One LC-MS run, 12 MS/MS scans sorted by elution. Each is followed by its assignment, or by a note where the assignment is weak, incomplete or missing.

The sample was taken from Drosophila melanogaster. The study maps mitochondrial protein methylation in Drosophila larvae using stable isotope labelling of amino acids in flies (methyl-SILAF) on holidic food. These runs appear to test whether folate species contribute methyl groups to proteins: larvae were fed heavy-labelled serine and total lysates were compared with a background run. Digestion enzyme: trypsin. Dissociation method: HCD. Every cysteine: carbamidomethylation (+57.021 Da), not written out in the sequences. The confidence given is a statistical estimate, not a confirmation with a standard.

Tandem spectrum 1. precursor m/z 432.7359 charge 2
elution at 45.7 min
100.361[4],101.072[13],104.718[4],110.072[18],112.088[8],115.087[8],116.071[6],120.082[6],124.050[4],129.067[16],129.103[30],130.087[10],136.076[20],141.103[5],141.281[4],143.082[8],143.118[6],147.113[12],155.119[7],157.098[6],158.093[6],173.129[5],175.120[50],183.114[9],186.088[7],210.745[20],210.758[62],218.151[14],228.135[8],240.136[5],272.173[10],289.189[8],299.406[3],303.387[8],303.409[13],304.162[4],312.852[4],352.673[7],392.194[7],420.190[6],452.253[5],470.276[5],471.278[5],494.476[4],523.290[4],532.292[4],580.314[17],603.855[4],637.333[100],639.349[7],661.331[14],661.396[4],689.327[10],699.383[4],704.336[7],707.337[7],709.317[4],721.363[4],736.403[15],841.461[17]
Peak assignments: 147.113 is y1 +K; 218.151 is y2 +A; 289.189 is y3 +A; 452.253 is y4 +Y; 523.290 is y5 +A; 580.314 is y6 +G; 637.333 is y7 +G; 736.403 is y8 +V; 129.067 is b2 +GA; 228.135 is b3 +V; 129.103 is y1-H2O; 130.087 is y1-NH3; 101.072 is a2; 186.088 is int(GGA); 136.076 is Y immonium
Likeliest peptide: GAVGGAYAAK [secure]

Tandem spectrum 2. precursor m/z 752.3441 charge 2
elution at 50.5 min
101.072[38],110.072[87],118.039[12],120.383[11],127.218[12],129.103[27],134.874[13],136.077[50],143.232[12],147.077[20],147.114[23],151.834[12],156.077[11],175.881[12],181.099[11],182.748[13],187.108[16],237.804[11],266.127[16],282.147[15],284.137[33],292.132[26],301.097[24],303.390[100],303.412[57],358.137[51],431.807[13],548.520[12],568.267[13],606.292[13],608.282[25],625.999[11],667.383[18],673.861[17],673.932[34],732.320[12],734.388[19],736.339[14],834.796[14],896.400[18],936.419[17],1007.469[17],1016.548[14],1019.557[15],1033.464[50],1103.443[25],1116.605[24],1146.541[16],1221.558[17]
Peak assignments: 147.077 is y1 +Q; 284.137 is y2 +H; 568.267 is y4 +FH; 896.400 is y7 +QAE; 1033.464 is y8 +H; 1146.541 is y9 +I; 358.137 is b3 +NDQ; 608.282 is b5 +IH; 736.339 is b6 +Q; 936.419 is b8 +AE; 266.127 is y2-H2O; 101.072 is Q immonium; 110.072 is H immonium
Likeliest peptide: NDQIHQAEFHHQ [secure]

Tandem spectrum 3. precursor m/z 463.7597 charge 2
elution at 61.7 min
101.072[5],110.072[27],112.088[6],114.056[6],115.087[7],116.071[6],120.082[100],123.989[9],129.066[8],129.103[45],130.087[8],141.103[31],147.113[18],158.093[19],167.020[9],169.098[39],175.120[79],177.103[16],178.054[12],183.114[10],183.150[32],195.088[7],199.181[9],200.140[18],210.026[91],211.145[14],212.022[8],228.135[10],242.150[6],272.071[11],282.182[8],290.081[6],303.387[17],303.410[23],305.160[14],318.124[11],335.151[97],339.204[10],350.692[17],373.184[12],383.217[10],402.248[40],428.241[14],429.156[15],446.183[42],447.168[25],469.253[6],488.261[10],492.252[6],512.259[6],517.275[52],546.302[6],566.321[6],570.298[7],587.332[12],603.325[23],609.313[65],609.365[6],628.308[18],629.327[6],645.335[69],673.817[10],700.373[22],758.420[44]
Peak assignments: 175.120 is y1 +R; 402.248 is y4 +GLG; 517.275 is y5 +N[Deamidated]; 645.335 is y6 +Q; 758.420 is y7 +L; 428.241 is y8^2 +P; 169.098 is b2 +AP; 282.182 is b3 +L; 158.093 is y1-NH3; 628.308 is y6-NH3; 141.103 is a2; 228.135 is int(GLG); 339.204 is int(PLQ); 101.072 is Q immonium; 112.088 is R-NH3 immonium
Likeliest peptide: APLQN[Deamidated]GLGR [secure]

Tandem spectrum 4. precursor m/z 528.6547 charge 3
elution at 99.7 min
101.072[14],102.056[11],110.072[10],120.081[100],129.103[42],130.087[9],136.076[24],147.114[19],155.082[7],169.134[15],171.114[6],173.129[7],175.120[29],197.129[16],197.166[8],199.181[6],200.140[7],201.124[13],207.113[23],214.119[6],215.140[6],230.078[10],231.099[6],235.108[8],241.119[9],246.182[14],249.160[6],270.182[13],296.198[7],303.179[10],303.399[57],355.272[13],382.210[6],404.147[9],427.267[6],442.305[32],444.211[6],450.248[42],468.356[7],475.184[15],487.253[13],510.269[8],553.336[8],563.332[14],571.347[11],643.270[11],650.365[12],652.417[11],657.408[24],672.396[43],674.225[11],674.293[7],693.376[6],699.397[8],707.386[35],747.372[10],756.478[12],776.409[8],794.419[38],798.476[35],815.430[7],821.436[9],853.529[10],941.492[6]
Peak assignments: 147.114 is y1 +K; 246.182 is y2 +V; 173.129 is y3^2 +V; 442.305 is y4 +P; 571.347 is y5 +E; 672.396 is y6 +T; 355.272 is b3 +KIL; 468.356 is b4 +L; 798.476 is b7 +TND; 129.103 is y1-H2O; 130.087 is y1-NH3; 553.336 is y5-H2O; 169.134 is b3-H2O^2; 296.198 is int(PVV); 444.211 is int(LTND); 102.056 is E immonium
Likeliest peptide: KILLTNDLTEPVVK with an M+1 precursor [secure]

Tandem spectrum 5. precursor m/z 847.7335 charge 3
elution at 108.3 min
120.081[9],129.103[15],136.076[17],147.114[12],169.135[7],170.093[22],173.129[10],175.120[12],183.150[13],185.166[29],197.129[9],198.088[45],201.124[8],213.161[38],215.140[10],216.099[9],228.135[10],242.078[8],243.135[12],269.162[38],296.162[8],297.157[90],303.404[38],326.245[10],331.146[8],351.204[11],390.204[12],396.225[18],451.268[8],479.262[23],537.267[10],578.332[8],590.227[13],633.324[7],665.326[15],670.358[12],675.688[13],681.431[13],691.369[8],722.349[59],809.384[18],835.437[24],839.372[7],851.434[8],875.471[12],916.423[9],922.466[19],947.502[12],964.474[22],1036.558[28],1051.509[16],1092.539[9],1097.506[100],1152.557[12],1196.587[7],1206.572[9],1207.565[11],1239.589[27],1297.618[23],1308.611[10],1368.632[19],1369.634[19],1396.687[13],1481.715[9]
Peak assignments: 147.114 is y1 +K; 390.204 is y4 +GGE; 537.267 is y5 +F; 665.326 is y7 +GA; 722.349 is y8 +G; 835.437 is y9 +I; 964.474 is y10 +E; 1092.539 is y12 +GA; 1207.565 is y13 +N[Deamidated]; 1308.611 is y14 +T; 590.227 is b6; 916.423 is b9 +VNI; 129.103 is y1-H2O; 242.078 is b3-H2O; 120.081 is F immonium
Likeliest peptide: GSDCGIVNINTTTN[Deamidated]GAEIGGAFGGEK with an M+1 precursor [probable]

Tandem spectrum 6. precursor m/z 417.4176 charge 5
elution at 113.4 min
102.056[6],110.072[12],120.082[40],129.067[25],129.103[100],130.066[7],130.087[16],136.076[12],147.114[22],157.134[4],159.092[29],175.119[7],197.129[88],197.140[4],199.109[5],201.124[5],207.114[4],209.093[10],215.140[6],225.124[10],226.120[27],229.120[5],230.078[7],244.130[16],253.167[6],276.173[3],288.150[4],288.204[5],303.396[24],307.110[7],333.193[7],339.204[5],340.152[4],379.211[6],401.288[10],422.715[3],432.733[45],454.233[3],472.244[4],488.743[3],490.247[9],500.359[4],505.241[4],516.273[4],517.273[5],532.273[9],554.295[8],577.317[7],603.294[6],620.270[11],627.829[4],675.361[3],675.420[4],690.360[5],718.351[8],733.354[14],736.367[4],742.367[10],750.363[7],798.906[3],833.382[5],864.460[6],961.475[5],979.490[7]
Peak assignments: 147.114 is y1 +K; 333.193 is y2 +W; 577.317 is y4 +PF; 864.460 is y6 +MR; 432.733 is y6^2; 979.490 is y7 +D; 490.247 is y7^2; 554.295 is y8^2 +K; 627.829 is y9^2 +F; 742.367 is y11^2 +DN; 798.906 is y12^2 +L; 129.103 is y1-H2O; 130.087 is y1-NH3; 961.475 is y7-H2O; 733.354 is y11-H2O^2; 225.124 is b2-H2O; 340.152 is b3-H2O; 102.056 is a1; 215.140 is a2; 472.244 is int(DKLD); 505.241 is int(DNFK); 532.273 is int(MRPF); 120.082 is F immonium; 159.092 is W immonium
Likeliest peptide: EIDKLDNFKDMRPFWK with an M+1 precursor [secure]

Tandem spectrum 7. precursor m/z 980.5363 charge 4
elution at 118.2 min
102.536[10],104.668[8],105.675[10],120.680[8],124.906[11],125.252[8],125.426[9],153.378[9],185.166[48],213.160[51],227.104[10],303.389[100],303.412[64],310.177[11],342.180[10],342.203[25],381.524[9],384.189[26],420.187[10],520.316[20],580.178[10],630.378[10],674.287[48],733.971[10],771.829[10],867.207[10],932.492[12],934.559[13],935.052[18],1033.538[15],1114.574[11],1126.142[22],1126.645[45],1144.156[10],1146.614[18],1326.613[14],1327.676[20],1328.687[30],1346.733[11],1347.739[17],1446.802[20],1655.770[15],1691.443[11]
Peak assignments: 310.177 is y2 +YK; 520.316 is y4 +PI; 1346.733 is y11; 934.559 is y16^2; 1126.142 is y20^2; 213.160 is b2 +IV; 342.203 is b3 +E; 185.166 is a2; 342.180 is int(VNQ); 384.189 is int(QSAP); 935.052 is y16^2 iso1; 1126.645 is y20^2 iso1; 1347.739 is y11 iso1
Likeliest peptide: IVEPETGAKENVNQSAPSAQPVLIVEVENVKQPIYK with an M+1 precursor [uncertain]; or IVEPETGAKENVNQSAPSAQPVLIVEVEN[Deamidated]VKQPIYK [outside chance]

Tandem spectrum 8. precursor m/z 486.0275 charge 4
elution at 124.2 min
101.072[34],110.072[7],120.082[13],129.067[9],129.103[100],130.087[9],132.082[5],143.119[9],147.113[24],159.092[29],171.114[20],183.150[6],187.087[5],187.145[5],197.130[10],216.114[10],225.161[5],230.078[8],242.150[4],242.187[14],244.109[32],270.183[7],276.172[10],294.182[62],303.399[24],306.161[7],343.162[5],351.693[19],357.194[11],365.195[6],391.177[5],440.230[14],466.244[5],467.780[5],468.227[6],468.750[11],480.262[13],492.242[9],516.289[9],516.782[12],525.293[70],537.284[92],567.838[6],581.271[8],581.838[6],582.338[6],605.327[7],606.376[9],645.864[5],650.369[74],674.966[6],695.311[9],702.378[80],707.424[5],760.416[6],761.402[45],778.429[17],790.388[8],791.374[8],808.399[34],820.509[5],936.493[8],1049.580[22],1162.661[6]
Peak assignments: 147.113 is y1 +K; 294.182 is y2 +F; 480.262 is y3 +W; 537.284 is y4 +G; 650.369 is y5 +I; 778.429 is y6 +Q; 242.187 is b2 +IK; 606.376 is b5 +LNH; 707.424 is b6 +T; 820.509 is b7 +L; 467.780 is b8^2 +N; 1049.580 is b9 +D; 525.293 is b9^2; 1162.661 is b10 +L; 581.838 is b10^2; 645.864 is b11^2 +Q; 129.103 is y1-H2O; 130.087 is y1-NH3; 276.172 is y2-H2O; 761.402 is y6-NH3; 225.161 is b2-NH3; 516.289 is b9-H2O^2; 516.782 is b9-NH3^2; 143.119 is int(IG-CO); 171.114 is int(IG); 216.114 is int(GW-CO); 230.078 is int(ND); 242.150 is int(LQ); 244.109 is int(GW); 343.162 is int(LND); 357.194 is int(IGW); 365.195 is int(LNH); 391.177 is int(GWF); 466.244 is int(LNHT); 101.072 is Q immonium; 110.072 is H immonium; 120.082 is F immonium; 159.092 is W immonium; 582.338 is b10^2 iso1
Likeliest peptide: IKLNHTLNDLQIGWFK with an M+1 precursor [secure]

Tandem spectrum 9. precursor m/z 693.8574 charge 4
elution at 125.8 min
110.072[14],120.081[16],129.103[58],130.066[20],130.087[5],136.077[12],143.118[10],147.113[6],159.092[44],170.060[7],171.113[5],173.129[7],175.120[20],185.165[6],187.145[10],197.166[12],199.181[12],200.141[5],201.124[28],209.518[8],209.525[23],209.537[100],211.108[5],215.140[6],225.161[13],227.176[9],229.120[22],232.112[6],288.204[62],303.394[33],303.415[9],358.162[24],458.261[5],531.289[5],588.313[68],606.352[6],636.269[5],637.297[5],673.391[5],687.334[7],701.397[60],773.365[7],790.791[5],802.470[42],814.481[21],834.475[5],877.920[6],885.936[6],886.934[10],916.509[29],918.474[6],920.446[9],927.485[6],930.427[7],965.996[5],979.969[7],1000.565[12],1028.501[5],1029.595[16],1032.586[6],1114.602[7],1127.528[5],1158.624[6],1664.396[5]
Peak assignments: 175.120 is y1 +R; 288.204 is y2 +I; 531.289 is y4 +QD; 588.313 is y5 +G; 701.397 is y6 +L; 814.481 is y7 +L; 1000.565 is y8 +W; 1114.602 is y9 +N; 458.261 is b4; 687.334 is b6 +ND; 877.920 is b14-NH3^2; 110.072 is H immonium; 136.077 is Y immonium; 159.092 is W immonium
Likeliest peptide: KTIDNDKWENYHLNWLLGQDIR with an M+1 precursor [favoured]; or KTIDNDKWEN[Deamidated]YHLNWLLGQDIR [outside chance]

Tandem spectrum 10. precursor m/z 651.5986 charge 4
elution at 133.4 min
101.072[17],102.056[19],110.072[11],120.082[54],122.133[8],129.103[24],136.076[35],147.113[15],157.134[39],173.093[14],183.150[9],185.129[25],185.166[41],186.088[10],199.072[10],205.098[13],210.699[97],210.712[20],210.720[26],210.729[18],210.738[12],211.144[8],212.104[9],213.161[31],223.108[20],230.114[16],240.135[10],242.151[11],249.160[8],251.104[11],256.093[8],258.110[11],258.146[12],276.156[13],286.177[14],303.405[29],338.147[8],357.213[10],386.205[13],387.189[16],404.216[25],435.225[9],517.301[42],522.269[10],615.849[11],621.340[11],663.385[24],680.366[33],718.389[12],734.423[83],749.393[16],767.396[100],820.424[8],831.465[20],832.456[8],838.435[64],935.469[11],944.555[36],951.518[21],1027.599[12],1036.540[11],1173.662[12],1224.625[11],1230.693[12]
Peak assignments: 147.113 is y1 +K; 276.156 is y2 +E; 404.216 is y3 +Q; 517.301 is y4 +I; 680.366 is y5 +Y; 767.396 is y6 +S; 838.435 is y7 +A; 951.518 is y8 +L; 1224.625 is y11 +GSE; 213.161 is b2 +VI; 663.385 is b6; 734.423 is b7 +A; 944.555 is b9 +PL; 1173.662 is b11 +TQ; 1230.693 is b12 +G; 615.849 is b12^2; 129.103 is y1-H2O; 258.146 is y2-H2O; 386.205 is y3-H2O; 387.189 is y3-NH3; 749.393 is y6-H2O; 820.424 is y7-H2O; 1027.599 is b10-H2O; 185.166 is a2; 157.134 is int(IA-CO); 183.150 is int(PL-CO); 185.129 is int(IA); 186.088 is int(QG); 205.098 is int(GF); 211.144 is int(PL); 212.104 is int(TQ-H2O); 223.108 is int(SY-CO); 230.114 is int(TQ); 242.151 is int(IQ); 251.104 is int(SY); 258.110 is int(QE); 338.147 is int(AHE); 435.225 is int(LASY); 101.072 is Q immonium; 102.056 is E immonium; 110.072 is H immonium; 120.082 is F immonium; 136.076 is Y immonium
Likeliest peptide: VIIAHEAPLTQGFGSELASYIQEK with an M+2 precursor [secure]

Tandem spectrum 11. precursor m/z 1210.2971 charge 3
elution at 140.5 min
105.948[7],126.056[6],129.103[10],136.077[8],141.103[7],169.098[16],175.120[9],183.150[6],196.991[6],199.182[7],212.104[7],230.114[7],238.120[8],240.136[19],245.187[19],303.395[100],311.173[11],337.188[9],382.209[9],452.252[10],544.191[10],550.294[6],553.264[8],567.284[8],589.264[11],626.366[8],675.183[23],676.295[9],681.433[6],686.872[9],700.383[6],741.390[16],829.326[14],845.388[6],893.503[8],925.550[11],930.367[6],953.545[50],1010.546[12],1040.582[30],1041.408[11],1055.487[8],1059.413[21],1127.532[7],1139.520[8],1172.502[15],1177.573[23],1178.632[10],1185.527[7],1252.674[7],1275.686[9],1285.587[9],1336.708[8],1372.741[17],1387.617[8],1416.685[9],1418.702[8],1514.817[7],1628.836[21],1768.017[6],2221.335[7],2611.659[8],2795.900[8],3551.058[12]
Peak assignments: 245.187 is y2 +II; 1416.685 is y13; 626.366 is b6; 741.390 is b7 +D; 953.545 is b9 +LV; 1040.582 is b10 +S; 1628.836 is b15; 382.209 is b3-NH3; 925.550 is a9; 544.191 is int(PSDED); 589.264 is int(PNYVD); 136.077 is Y immonium
Likeliest peptide: RELAGVDLVSPNYVDPASITLPSDEDLGDTEIII with an M+2 precursor [uncertain]

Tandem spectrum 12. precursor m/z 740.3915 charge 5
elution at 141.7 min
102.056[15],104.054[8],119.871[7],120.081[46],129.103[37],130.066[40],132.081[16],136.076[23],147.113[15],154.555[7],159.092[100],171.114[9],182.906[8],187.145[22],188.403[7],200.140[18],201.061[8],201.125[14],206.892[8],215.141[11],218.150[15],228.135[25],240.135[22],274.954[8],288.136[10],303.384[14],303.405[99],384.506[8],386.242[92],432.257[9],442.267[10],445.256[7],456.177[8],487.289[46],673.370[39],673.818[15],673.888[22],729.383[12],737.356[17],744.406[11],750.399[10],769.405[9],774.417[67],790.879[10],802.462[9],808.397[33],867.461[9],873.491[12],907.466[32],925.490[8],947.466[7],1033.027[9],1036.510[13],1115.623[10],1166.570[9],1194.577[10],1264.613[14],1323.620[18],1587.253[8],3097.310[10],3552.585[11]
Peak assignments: 147.113 is y1 +K; 218.150 is y2 +A; 386.242 is y4 +PA; 487.289 is y5 +T; 673.370 is y6 +W; 774.417 is y7 +T; 873.491 is y8 +V; 1115.623 is y10 +EL; 228.135 is b2 +NI; 737.356 is b7; 808.397 is b8 +A; 907.466 is b9 +V; 1036.510 is b10 +E; 1194.577 is b12 +SA; 1323.620 is b13 +E; 790.879 is b15^2 +KE; 129.103 is y1-H2O; 201.125 is y2-NH3; 200.140 is a2; 171.114 is int(AV); 240.135 is int(PAA); 288.136 is int(TW); 442.267 is int(KEIA); 102.056 is E immonium; 120.081 is F immonium; 159.092 is W immonium
Likeliest peptide: NIIHGSDAVESAEKEIALWFNEKELVTWTPAAK with an M+1 precursor [probable]; or NIIHGSDAVESAEKEIALWFN[Deamidated]EKELVTWTPAAK [outside chance]